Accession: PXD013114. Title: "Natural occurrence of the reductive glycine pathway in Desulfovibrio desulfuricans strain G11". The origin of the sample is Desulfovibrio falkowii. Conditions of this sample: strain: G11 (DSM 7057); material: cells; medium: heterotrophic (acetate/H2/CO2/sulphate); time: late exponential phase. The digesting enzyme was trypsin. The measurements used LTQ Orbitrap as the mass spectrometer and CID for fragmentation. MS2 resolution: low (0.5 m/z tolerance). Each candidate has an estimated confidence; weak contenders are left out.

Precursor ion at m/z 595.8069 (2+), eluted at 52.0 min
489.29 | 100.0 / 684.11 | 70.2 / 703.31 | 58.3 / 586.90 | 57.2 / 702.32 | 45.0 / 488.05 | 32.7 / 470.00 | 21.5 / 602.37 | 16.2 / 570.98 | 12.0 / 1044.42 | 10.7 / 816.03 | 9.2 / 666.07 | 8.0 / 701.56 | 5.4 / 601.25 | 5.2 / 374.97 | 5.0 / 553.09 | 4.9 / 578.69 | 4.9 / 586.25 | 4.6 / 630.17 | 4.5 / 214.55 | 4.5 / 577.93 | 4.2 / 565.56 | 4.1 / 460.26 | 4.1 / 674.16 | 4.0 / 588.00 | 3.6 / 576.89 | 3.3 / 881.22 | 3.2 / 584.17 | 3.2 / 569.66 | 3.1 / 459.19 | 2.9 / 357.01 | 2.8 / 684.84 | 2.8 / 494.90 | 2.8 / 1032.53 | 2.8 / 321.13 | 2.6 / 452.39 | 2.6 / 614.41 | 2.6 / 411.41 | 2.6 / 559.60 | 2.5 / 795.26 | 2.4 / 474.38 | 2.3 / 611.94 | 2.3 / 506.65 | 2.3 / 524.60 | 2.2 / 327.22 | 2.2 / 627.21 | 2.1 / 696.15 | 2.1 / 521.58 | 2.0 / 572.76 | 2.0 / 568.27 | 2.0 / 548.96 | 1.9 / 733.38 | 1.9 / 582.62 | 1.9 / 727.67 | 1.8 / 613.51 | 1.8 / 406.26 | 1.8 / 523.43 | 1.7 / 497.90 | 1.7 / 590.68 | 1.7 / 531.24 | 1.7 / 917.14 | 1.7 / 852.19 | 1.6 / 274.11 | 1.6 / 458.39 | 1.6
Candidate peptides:
#1 TGDTLTIPAC(+71.04)K (0.99)
Matched intensity: 62% | Backbone bonds with an ion: 7 of 10 | From protein: HU family DNA-binding protein (Defa_13240, A0ABQ0E7S4) | Location: 65-75 | Taxon: Desulfovibrio falkowii | Observed mass: 1189.599 Da | Order not fixed by the main ion series: T1-G2, T4-L5, P8-A9
Annotated peaks:
| m/z | ion |
|---|---|
| 321.13 | y2 +C(+71.04)K |
| 489.29 | y4 +PA |
| 602.37 | y5 +I |
| 703.31 | y6 +T |
| 459.19 | y8 2+ +TL |
| 1032.53 | y9 +D |
| 488.05 | b5 |
| 702.32 | b7 +TI |
| 1044.42 | b10 +PAC(+71.04) |
| 357.01 | b4-H2O |
| 470.00 | b5-H2O |
| 570.98 | b6-H2O |
| 586.90 | p-H2O 2+ |